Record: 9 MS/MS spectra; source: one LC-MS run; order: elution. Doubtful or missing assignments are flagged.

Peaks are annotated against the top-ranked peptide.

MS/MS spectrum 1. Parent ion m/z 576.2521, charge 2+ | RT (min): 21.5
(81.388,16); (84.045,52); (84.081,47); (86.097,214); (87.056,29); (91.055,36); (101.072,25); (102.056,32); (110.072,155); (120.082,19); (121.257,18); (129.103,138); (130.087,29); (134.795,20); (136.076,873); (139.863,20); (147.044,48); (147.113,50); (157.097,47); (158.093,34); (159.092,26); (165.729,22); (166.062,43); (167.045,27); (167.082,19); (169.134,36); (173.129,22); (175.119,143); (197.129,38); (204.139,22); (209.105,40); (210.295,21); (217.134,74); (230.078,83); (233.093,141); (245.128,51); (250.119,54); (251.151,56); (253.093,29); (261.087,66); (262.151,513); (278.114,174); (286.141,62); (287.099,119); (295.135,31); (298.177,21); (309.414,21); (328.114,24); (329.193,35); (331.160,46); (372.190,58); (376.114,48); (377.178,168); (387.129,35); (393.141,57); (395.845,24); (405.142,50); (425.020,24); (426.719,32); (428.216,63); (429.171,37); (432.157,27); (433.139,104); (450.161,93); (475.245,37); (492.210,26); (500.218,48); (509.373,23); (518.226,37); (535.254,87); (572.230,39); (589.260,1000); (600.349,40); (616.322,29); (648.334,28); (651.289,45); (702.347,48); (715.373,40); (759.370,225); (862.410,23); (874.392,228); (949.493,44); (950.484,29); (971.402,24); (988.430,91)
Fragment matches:
175.119  y_1
262.151  y_2
377.178  y_3
492.210  y_4
589.260  y_5
295.135  y_5^2
702.347  y_6
759.370  y_7
874.392  y_8
988.430  y_9
278.114  b_2
393.141  b_3
450.161  b_4
158.093  y_1-NH3
245.128  y_2-NH3
572.230  y_5-NH3
971.402  y_9-NH3
261.087  b_2-NH3
376.114  b_3-NH3
432.157  b_4-H2O
433.139  b_4-NH3
250.119  a_2
230.078  int ND
286.141  int DGI
287.099  int NDG
328.114  int PDD
86.097  imm L/I
87.056  imm N
136.076  imm Y
Putative peptide: YNDGIPDDSR
Reliability: high
Also possible: n/a
PTMs: none
Precursor error: +0.5 ppm
Bonds covered: 9 of 9
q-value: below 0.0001
Observed mass: 1150.490 Da

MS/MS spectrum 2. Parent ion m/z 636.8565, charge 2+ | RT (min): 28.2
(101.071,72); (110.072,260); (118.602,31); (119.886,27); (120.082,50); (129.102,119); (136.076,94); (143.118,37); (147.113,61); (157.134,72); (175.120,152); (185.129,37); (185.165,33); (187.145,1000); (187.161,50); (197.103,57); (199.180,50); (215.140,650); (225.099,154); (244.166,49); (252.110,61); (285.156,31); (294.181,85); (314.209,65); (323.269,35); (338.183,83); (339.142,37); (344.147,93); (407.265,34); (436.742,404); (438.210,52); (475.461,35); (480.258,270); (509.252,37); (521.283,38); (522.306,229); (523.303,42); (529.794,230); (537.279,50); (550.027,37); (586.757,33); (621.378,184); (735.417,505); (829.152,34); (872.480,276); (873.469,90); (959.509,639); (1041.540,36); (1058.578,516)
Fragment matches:
175.120  y_1
338.183  y_2
522.306  y_4
621.378  y_5
735.417  y_6
872.480  y_7
436.742  y_7^2
959.509  y_8
480.258  y_8^2
1058.578  y_9
529.794  y_9^2
215.140  b_2
314.209  b_3
521.283  y_9-NH3^2
187.145  a_2
157.134  int AI-CO
185.129  int AI
197.103  int SH-CO
225.099  int SH
252.110  int HN
285.156  int NVA
339.142  int SHN
438.210  int VSHN
110.072  imm H
136.076  imm Y
Putative peptide: TIVSHNVAIYR
Reliability: high
Also possible: n/a
PTMs: none
Precursor error: -0.1 ppm
Bonds covered: 8 of 10
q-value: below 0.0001
Observed mass: 1271.698 Da

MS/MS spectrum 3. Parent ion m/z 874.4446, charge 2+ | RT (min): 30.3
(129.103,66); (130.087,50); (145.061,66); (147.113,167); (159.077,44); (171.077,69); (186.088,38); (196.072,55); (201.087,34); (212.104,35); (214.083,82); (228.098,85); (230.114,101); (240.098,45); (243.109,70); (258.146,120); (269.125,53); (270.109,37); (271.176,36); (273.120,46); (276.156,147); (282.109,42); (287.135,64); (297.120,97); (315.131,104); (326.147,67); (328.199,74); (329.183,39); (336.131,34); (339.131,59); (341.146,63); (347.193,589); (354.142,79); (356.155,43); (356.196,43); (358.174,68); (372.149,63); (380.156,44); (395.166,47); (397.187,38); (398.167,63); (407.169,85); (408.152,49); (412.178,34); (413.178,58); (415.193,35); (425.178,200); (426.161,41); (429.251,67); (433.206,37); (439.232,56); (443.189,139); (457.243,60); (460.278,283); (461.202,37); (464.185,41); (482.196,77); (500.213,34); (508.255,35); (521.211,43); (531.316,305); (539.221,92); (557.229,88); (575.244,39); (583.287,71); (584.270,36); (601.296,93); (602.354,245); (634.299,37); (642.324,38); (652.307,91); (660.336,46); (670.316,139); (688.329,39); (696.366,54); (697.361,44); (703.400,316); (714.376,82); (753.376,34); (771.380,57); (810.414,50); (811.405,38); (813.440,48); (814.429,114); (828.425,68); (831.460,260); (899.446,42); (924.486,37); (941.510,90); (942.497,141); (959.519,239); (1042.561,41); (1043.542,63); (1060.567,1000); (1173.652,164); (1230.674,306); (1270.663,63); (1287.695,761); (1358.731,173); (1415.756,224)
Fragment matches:
147.113  y_1
276.156  y_2
347.193  y_3
460.278  y_4
531.316  y_5
602.354  y_6
703.400  y_7
831.460  y_8
959.519  y_9
1060.567  y_10
1173.652  y_11
1230.674  y_12
1287.695  y_13
1358.731  y_14
1415.756  y_15
145.061  b_2
461.202  b_6
575.244  b_8
688.329  b_9
129.103  y_1-H2O
130.087  y_1-NH3
258.146  y_2-H2O
329.183  y_3-H2O
814.429  y_8-NH3
941.510  y_9-H2O
942.497  y_9-NH3
1042.561  y_10-H2O
1043.542  y_10-NH3
1270.663  y_13-NH3
214.083  b_3-H2O
315.131  b_4-H2O
372.149  b_5-H2O
443.189  b_6-H2O
500.213  b_7-H2O
557.229  b_8-H2O
670.316  b_9-H2O
433.206  a_6
660.336  a_9
159.077  int TG
186.088  int GAG
201.087  int AE
212.104  int TQ-H2O
230.114  int TQ
243.109  int GAGG
287.135  int TGAG
358.174  int TQQ
Putative peptide: GSSTGAGGITQQTAAIAEK
Reliability: high
Also possible: n/a
PTMs: none
Precursor error: -0.1 ppm
Bonds covered: 16 of 18
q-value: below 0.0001
Observed mass: 1746.875 Da

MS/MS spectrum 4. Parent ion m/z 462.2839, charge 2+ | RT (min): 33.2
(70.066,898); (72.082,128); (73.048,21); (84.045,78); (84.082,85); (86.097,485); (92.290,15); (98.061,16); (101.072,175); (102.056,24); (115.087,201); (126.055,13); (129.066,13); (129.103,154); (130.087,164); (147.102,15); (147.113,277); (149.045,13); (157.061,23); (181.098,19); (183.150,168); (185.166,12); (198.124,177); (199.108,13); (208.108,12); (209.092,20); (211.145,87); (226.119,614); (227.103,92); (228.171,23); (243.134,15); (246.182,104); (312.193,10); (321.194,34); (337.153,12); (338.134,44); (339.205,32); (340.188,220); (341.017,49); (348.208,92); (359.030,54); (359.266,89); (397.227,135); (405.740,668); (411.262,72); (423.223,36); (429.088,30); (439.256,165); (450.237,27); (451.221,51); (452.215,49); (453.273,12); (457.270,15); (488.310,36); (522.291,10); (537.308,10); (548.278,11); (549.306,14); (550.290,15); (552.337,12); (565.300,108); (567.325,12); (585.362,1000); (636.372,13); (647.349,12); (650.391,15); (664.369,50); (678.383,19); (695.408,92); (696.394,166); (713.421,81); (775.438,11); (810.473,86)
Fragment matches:
147.113  y_1
246.182  y_2
359.266  y_3
488.310  y_4
585.362  y_5
713.421  y_6
810.473  y_7
405.740  y_7^2
211.145  b_2
339.205  b_3
565.300  b_5
678.383  b_6
129.103  y_1-H2O
130.087  y_1-NH3
228.171  y_2-H2O
695.408  y_6-H2O
696.394  y_6-NH3
348.208  y_6-H2O^2
397.227  y_7-NH3^2
321.194  b_3-H2O
548.278  b_5-NH3
183.150  a_2
537.308  a_5
650.391  a_6
453.273  precursor-H2O^2
198.124  int PQ-CO
199.108  int PE-CO
209.092  int PE-H2O
226.119  int PQ
227.103  int PE
243.134  int EL
340.188  int PEL
439.256  int PELV
452.215  int PQPE
664.369  int PQPELV
70.066  imm P
72.082  imm V
84.045  imm E-H2O
84.082  imm K-NH3
86.097  imm L/I
101.072  imm Q
102.056  imm E
Putative peptide: LPQPELVK
Reliability: high
Also possible: n/a
PTMs: none
Precursor error: +4.8 ppm
Bonds covered: 7 of 7
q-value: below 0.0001
Observed mass: 922.553 Da

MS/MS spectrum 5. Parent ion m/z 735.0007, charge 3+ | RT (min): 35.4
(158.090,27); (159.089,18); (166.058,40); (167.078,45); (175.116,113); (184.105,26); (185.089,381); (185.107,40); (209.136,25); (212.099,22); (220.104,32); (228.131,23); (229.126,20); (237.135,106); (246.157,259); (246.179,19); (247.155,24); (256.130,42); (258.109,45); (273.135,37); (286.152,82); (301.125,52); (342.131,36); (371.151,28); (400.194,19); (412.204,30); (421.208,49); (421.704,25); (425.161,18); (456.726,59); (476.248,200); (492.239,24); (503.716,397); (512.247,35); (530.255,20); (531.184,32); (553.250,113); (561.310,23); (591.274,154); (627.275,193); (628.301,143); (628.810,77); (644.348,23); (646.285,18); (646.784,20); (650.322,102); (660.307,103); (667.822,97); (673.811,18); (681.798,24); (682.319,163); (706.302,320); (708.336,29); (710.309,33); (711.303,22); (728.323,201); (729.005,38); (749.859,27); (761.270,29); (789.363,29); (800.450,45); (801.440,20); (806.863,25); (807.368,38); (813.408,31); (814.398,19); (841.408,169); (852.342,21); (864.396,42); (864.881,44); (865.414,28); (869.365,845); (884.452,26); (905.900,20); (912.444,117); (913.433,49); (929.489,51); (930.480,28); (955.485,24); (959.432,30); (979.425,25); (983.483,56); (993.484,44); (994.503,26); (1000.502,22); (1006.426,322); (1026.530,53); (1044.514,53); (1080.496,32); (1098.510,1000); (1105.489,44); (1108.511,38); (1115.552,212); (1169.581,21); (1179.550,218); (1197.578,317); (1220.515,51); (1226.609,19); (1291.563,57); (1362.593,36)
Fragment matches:
246.157  y_2
476.248  y_4
591.274  y_5
706.302  y_6
869.365  y_7
1006.426  y_8
503.716  y_8^2
1105.489  y_9
553.250  y_9^2
1220.515  y_10
1291.563  y_11
646.285  y_11^2
1362.593  y_12
681.798  y_12^2
959.432  y_17^2
286.152  b_2
512.247  b_4
627.275  b_5
728.323  b_6
841.408  b_7
421.208  b_7^2
912.444  b_8
456.726  b_8^2
983.483  b_9
492.239  b_9^2
1098.510  b_10
1197.578  b_11
667.822  b_12^2
806.863  b_14^2
979.425  b_17^2
852.342  y_7-NH3
710.309  b_6-H2O
711.303  b_6-NH3
412.204  b_7-H2O^2
1080.496  b_10-H2O
905.900  b_16-H2O^2
813.408  a_7
884.452  a_8
955.485  a_9
1169.581  a_11
729.005  precursor-H2O^3
237.135  int VH
258.109  int AAD
342.131  int PED
531.184  int HYDD
646.784  y_11^2 M+1
807.368  b_14^2 M+1
Putative peptide: (+42.01)-SRPEDTLAADVHYDDTEAR
Reliability: high
Also possible: n/a
PTMs: acetylation on the N-terminus
Precursor error: -1.0 ppm
Bonds covered: 14 of 18
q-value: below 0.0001
Observed mass: 2201.980 Da

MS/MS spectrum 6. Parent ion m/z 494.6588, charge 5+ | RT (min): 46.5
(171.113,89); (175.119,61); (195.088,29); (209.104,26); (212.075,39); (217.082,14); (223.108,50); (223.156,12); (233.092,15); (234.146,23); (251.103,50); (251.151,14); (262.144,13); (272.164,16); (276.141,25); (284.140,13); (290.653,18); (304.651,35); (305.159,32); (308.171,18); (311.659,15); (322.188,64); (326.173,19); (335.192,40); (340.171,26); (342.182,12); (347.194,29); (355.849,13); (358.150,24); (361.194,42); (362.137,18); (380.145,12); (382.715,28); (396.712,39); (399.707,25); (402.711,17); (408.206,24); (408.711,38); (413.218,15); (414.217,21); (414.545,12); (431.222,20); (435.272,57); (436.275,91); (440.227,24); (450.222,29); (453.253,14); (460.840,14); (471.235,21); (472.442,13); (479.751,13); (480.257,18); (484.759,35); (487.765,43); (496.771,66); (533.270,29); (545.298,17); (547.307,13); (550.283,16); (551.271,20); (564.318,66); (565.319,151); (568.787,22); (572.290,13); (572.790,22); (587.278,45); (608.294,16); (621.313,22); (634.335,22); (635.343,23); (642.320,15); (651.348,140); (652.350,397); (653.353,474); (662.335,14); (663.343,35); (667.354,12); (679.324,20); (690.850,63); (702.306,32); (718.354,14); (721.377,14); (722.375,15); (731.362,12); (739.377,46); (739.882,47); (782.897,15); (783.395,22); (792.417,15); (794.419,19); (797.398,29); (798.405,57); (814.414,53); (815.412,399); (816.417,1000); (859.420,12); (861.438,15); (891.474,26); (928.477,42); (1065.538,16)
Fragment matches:
234.146  y_2
335.192  y_3
450.222  y_4
587.278  y_5
702.306  y_6
928.477  y_8
1065.538  y_9
533.270  y_9^2
355.849  y_9^3
568.787  y_10^2
642.320  y_11^2
690.850  y_12^2
739.377  y_13^2
782.897  y_14^2
171.113  b_2
308.171  b_3
471.235  b_4
721.377  b_6
361.194  b_6^2
792.417  b_7
396.712  b_7^2
453.253  b_8^2
496.771  b_9^2
545.298  b_10^2
667.354  b_12^2
487.765  b_9-H2O^2
739.882  y_13^2 M+1
783.395  y_14^2 M+1
Putative peptide: IGHYLHALSPPFAHLLDHDTSK
Reliability: high
Also possible: n/a
PTMs: none
Precursor error: -1.0 ppm
Bonds covered: 17 of 21
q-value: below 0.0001
Observed mass: 2468.258 Da

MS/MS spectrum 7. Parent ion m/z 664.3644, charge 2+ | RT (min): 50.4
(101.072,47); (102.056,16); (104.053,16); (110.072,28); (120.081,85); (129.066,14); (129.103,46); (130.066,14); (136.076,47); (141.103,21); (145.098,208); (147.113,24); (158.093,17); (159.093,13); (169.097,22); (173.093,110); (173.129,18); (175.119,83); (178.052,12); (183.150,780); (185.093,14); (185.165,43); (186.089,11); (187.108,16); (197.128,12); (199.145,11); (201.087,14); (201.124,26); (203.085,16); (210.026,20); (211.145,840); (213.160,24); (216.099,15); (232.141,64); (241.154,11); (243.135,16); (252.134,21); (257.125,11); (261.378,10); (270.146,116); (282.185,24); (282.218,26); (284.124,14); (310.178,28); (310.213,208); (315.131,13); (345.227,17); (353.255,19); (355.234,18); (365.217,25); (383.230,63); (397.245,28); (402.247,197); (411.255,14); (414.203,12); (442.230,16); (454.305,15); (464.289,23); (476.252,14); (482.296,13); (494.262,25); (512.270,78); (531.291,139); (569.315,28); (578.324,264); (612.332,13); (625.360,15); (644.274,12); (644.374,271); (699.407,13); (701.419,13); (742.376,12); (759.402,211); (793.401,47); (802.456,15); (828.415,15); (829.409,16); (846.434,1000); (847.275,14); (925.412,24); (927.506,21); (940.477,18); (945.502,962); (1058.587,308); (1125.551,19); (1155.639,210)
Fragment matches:
175.119  y_1
232.141  y_2
345.227  y_3
402.247  y_4
531.291  y_5
644.374  y_6
759.402  y_7
846.434  y_8
945.502  y_9
1058.587  y_10
1155.639  y_11
578.324  y_11^2
173.093  b_2
270.146  b_3
383.230  b_4
482.296  b_5
158.093  y_1-NH3
742.376  y_7-NH3
829.409  y_8-NH3
569.315  y_11-H2O^2
252.134  b_3-H2O
365.217  b_4-H2O
464.289  b_5-H2O
145.098  a_2
355.234  a_4
454.305  a_5
141.103  int AP-CO
169.097  int AP
183.150  int PL-CO
185.165  int LV-CO
187.108  int VS
211.145  int PL
213.160  int LV
243.135  int IE
282.185  int APL
310.213  int PLV
397.245  int PLVS
512.270  int PLVSD
625.360  int PLVSDI
102.056  imm E
Putative peptide: TAPLVSDIEGLGR
Reliability: high
Also possible: n/a
PTMs: none
Precursor error: -0.1 ppm
Bonds covered: 11 of 12
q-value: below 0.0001
Observed mass: 1326.714 Da

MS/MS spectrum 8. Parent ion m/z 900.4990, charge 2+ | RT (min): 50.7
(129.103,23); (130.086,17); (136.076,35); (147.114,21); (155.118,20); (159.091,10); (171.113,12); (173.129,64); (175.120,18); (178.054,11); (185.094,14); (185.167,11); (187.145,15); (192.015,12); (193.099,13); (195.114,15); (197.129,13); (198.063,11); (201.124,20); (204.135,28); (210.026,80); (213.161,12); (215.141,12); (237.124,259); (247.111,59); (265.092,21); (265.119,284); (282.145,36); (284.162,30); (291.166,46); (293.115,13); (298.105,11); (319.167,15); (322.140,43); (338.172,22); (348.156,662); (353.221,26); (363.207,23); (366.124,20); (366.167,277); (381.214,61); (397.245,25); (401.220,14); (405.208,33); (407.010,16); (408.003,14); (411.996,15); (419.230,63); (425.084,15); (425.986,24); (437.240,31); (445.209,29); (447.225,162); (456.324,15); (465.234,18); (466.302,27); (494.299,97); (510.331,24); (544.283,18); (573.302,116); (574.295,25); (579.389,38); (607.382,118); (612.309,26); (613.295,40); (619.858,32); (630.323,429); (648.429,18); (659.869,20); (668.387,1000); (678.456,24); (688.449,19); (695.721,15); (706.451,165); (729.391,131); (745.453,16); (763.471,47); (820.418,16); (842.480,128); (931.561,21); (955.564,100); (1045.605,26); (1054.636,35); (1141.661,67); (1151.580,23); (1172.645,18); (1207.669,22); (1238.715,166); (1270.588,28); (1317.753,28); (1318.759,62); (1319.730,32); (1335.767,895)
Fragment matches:
147.114  y_1
204.135  y_2
291.166  y_3
405.208  y_4
573.302  y_6
630.323  y_7
729.391  y_8
842.480  y_9
955.564  y_10
1054.636  y_11
1141.661  y_12
1238.715  y_13
619.858  y_13^2
1335.767  y_14
668.387  y_14^2
265.119  b_2
366.167  b_3
465.234  b_4
129.103  y_1-H2O
130.086  y_1-NH3
612.309  y_7-H2O
613.295  y_7-NH3
1317.753  y_14-H2O
659.869  y_14-NH3^2
247.111  b_2-H2O
348.156  b_3-H2O
447.225  b_4-H2O
544.283  b_5-H2O
237.124  a_2
338.172  a_3
437.240  a_4
173.129  int TV-CO
185.094  int PS
185.167  int VL-CO
195.114  int PP
197.129  int VP
201.124  int TV
213.161  int VL
282.145  int PPS
284.162  int PSV
381.214  int VPPS
397.245  int PSVL
494.299  int PPSVL
510.331  int PSVLL
607.382  int PPSVLL
136.076  imm Y
Putative peptide: TYTVPPSVLLVGPANSGK
Reliability: high
Also possible: n/a
PTMs: none
Precursor error: +0.3 ppm
Bonds covered: 15 of 17
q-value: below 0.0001
Observed mass: 1798.983 Da

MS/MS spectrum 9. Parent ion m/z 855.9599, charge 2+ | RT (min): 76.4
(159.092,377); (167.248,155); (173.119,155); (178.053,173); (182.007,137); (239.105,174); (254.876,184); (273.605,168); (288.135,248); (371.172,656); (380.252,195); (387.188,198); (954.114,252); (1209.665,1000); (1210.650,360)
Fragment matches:
1209.665  y_11
288.135  b_2
371.172  b_3-H2O
159.092  imm W
Putative peptide: WTTIPFSAFIEGLTK
Reliability: low
Also possible: n/a
Observed mass: 1709.905 Da

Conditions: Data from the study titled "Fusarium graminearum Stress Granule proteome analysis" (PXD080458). Sample species: Fusarium graminearum. Sample conditions: extract: stress granule-enriched fraction. Digestion of the proteins employed trypsin. Measurements were performed with Q Exactive as the instrument.